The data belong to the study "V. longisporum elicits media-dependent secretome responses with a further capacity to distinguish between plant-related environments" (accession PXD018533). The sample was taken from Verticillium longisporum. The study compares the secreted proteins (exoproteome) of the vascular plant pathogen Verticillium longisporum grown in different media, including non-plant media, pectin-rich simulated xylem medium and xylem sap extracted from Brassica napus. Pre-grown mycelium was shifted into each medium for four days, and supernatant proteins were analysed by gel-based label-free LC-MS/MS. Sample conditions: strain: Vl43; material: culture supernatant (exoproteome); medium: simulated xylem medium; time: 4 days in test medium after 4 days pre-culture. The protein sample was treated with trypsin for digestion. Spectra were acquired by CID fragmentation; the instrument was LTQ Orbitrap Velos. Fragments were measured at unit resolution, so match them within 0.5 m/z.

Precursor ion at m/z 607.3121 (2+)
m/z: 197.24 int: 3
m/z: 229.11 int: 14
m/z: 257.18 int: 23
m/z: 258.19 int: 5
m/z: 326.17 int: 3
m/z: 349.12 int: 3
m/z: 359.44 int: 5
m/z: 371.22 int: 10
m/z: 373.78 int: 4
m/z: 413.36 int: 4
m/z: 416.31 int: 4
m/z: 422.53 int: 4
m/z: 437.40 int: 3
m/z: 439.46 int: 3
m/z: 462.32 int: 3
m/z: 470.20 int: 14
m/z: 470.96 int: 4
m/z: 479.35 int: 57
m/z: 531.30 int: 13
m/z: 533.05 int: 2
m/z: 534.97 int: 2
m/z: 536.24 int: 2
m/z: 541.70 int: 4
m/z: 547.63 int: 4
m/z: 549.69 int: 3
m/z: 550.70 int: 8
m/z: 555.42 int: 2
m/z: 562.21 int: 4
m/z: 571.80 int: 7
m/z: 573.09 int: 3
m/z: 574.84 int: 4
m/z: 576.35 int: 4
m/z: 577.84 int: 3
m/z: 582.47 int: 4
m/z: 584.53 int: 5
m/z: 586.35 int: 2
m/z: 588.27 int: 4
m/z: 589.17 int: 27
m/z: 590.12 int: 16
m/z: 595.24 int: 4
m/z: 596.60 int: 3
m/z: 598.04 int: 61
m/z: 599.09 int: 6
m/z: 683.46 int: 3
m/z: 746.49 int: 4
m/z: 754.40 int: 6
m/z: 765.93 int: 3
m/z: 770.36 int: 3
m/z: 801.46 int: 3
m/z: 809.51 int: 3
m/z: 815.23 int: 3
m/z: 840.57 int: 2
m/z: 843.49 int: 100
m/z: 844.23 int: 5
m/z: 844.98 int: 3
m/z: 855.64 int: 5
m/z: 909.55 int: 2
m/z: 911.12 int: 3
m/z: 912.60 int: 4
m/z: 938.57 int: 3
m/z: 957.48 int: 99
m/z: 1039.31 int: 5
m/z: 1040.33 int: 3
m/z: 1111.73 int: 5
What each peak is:
mz,ion
843.49,y7
957.48,y8
598.04,parent-H2O++
479.35,y8++
257.18,b2
229.11,a2
470.20,y8-H2O++
531.30,y4
371.22,b3
550.70,y9++
416.31,y3
746.49,y6
683.46,b6
770.36,a7
555.42,b5
Candidate: IE(me)NPSQDQLR - probable
Modified residues: methylation on E2
Chemical formula: C50H84N16O19
Error: -0.2 ppm
Matched intensity: 66%
Bonds covered: 7 of 9
Order not fixed by the main ion series: Q8-R10